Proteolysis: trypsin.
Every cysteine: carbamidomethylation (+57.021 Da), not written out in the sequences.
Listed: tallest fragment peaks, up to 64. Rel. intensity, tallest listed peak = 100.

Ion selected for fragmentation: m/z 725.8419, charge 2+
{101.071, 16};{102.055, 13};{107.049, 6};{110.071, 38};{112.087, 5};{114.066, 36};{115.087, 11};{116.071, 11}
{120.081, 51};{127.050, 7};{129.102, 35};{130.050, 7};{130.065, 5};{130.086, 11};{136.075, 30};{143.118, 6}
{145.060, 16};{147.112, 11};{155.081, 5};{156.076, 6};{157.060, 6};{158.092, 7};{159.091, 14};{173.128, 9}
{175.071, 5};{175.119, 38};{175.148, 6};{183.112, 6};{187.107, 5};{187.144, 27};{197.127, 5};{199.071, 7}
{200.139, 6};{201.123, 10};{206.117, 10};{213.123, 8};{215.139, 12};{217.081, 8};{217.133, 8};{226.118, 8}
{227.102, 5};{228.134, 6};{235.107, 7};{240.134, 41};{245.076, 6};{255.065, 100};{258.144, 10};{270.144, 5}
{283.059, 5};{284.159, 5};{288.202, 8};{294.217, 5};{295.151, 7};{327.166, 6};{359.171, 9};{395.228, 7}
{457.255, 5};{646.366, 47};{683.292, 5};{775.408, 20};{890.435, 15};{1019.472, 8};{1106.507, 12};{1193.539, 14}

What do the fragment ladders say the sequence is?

The precursor ion at m/z 725.8419 carries charge 2+, so its neutral mass is 1449.669 Da.

y series, read from the C-terminus, beginning at water plus a proton (19.018):
y1 175.119: +156.101 = R
y2 288.202: +113.083 = L/I
y? 646.366: +358.164 = a gap that this step does not resolve
y? 775.408: +129.042 = E
y? 890.435: +115.027 = D
y? 1019.472: +129.037 = E
y? 1106.507: +87.035 = S
y? 1193.539: +87.032 = S
Remainder from the last y ion to MH+: 257.14 = a gap that may be E + K, or R + T (this step gives no order)

b series read N-terminus first; origin at a proton (1.007):
b? 145.060: +144.053 = a gap that may be G + S (this step gives no order)
b? 258.144: +113.084 = L/I

The steps fix <144.053>LSSEDE<358.164>LR, where a mass stands for residues that they leave open. Any L could be I.

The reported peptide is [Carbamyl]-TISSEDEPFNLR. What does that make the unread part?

[Carbamyl]-T weighs 144.053, for the gap of 144.053.
PFN weighs 358.164, for the gap of 358.164.
Whole peptide: calculated 1449.674 Da, measured 1449.669.

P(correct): 90%
Peak annotations:
immonium E	102.055
immonium R-NH3	112.087
immonium F	120.081
b1	145.060
y1-NH3	158.092
y1	175.119
b2-H2O	240.134
b2	258.144
y2	288.202
b3-H2O	327.166
int(PFN)	359.171
y5	646.366
y6	775.408
y7	890.435
y8	1019.472
y9	1106.507
y10	1193.539